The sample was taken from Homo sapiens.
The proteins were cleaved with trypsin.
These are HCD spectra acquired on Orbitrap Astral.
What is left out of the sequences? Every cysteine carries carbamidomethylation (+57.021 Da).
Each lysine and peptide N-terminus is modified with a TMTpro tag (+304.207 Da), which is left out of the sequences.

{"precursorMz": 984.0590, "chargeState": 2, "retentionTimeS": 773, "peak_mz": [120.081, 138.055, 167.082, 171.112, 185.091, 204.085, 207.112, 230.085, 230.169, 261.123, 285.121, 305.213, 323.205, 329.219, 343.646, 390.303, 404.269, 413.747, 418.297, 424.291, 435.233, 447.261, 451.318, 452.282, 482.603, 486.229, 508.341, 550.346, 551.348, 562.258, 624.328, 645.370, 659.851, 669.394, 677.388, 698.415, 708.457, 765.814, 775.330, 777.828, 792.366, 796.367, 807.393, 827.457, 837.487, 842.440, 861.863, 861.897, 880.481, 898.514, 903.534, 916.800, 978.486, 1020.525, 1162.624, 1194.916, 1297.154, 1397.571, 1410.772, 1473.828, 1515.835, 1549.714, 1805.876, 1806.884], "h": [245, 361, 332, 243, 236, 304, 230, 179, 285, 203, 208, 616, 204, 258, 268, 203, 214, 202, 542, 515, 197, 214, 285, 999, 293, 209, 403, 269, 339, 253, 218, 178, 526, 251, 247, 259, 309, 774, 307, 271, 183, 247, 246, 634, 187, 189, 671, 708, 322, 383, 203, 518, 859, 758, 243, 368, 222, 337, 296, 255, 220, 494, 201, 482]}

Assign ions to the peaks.
452.282	b1
827.457	b4
305.213	tag ion
424.291	a1
508.341	y2
551.348	b2
880.481	b5-H2O
708.457	y4
451.318	y1
698.415	b3
120.081	immonium F
1515.835	y11

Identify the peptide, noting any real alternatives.
FVFEAPYTLSGK
Probability correct: 0.99
Runners-up: -

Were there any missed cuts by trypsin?
The peptide contains none.

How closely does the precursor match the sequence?
The mass error is -1.3 ppm, as the calculated m/z is 984.0603.

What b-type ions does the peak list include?
b1, b2, b3 and b4.

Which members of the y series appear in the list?
y1, y2, y4 and y11.